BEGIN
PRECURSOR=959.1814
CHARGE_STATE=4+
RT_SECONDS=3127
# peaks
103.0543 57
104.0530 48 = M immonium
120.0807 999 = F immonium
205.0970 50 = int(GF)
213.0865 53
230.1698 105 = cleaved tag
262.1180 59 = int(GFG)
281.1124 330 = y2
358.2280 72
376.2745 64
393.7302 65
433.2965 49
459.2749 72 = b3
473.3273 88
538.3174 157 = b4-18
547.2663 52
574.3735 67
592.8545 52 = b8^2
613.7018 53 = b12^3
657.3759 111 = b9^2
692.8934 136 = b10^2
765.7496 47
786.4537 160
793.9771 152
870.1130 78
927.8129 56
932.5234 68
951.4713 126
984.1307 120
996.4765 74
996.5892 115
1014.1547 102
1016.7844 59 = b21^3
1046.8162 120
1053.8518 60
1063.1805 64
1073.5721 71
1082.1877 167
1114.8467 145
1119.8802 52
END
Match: (tmt)-SAAPAAK(tmt)EEAPK(tmt)EES(ph)EES(ph)DEDMGFGLFD [strong, 90%]
Mods: a TMT 6/10/11-plex tag on the N-terminus, a TMT 6/10/11-plex tag on K7, a TMT 6/10/11-plex tag on K12, phosphorylation on S15 and phosphorylation on S18
Mass error: +1.1 ppm
Intensity explained: 49%
Bond coverage: 7 of 27
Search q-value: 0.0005

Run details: The biological source of the sample is Danio rerio. Conditions of this sample: material: liver; extract: IMAC phosphopeptide enrichment; tmt mix: wild type and elovl6 knockout livers. Enzyme used for proteolysis: trypsin. Recorded with HCD fragmentation (instrument: Q Exactive Plus).